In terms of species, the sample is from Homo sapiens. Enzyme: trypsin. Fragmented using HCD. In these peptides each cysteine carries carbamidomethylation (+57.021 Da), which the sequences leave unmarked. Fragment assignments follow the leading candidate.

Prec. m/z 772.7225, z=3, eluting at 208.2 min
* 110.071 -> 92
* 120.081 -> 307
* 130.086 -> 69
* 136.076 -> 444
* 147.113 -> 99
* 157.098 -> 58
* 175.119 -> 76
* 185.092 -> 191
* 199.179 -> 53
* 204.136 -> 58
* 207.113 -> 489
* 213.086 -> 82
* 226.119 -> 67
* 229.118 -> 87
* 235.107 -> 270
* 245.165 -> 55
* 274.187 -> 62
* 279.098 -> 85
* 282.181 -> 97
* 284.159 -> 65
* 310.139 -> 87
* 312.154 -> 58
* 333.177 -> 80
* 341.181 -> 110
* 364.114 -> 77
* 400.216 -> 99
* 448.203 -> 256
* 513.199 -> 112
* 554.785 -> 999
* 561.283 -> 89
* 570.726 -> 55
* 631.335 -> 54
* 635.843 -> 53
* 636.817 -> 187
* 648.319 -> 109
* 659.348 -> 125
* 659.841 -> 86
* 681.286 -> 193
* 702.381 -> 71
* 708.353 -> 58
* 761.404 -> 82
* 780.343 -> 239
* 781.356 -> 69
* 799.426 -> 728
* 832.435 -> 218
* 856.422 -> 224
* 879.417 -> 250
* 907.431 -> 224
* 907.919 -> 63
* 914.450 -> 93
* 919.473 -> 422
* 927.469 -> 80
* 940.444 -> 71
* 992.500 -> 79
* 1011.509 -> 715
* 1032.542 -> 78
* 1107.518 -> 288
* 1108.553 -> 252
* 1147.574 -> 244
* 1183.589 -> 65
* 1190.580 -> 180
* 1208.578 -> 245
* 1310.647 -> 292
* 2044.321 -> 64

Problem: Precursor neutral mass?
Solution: 2315.146 Da, obtained as 3 × (m/z − 1.00728).

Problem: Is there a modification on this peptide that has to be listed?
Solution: The answer is yes: deamidation on N1.

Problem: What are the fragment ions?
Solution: 175.119 y1, 274.187 y2, 631.335 y5, 702.381 y6, 799.426 y7, 400.216 y7++, 914.450 y8, 1011.509 y9, 1108.553 y10, 554.785 y10++, 681.286 b6, 780.343 b7, 879.417 b8, 992.500 b9, 1107.518 b10, 1208.578 b11, 1190.580 b11-H2O, 185.092 internal PD-CO, 213.086 internal PD, 229.118 internal LD, 282.181 internal PAL, 310.139 internal PPD, 110.071 imm H

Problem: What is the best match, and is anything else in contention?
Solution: N(deam)GEEIHVVLDTPPDPALDEVR, very strong